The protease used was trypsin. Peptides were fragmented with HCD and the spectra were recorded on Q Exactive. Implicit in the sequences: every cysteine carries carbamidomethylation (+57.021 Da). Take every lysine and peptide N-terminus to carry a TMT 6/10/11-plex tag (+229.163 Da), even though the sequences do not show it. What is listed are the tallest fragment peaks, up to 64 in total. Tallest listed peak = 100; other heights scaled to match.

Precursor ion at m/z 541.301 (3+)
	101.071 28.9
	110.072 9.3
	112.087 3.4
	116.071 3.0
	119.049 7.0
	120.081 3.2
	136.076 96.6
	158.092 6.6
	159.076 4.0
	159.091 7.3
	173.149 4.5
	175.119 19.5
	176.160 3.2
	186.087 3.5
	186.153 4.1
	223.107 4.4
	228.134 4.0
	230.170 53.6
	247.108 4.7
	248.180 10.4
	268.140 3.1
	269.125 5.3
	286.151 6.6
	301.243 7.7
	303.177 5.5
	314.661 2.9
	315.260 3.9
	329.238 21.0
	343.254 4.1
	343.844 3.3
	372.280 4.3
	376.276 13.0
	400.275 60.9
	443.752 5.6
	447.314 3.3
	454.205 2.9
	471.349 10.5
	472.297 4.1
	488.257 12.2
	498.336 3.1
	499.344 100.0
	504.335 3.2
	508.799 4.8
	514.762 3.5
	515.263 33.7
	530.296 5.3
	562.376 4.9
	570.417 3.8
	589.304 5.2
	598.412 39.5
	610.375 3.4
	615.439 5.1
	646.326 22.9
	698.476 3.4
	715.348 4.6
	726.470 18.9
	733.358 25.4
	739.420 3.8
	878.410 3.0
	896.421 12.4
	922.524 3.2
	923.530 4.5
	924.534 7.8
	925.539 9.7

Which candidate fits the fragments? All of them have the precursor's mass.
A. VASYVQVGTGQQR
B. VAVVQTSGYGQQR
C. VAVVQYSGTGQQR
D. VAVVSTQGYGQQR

Answer: C
Series b and y, matched ions: 7 for A, 9 for B, 12 for C and 7 for D.

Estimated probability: 99%
Assigned peaks: 101.07 immonium Q | 112.09 immonium R-17 | 136.08 immonium Y | 158.09 y1-17 | 159.08 internal GT | 175.12 y1 | 186.09 internal GQ | 228.13 internal VQ | 230.17 intact tag | 286.15 y2-17 | 301.24 a1 | 303.18 y2 | 314.66 y6-18(2+) | 329.24 b1 | 372.28 a2 | 400.28 b2 | 471.35 a3 | 488.26 y4 | 499.34 b3 | 570.42 a4 | 589.30 y5 | 598.41 b4 | 646.33 y6 | 698.48 a5 | 715.35 y7-18 | 726.47 b5 | 733.36 y7 | 878.41 y8-18 | 896.42 y8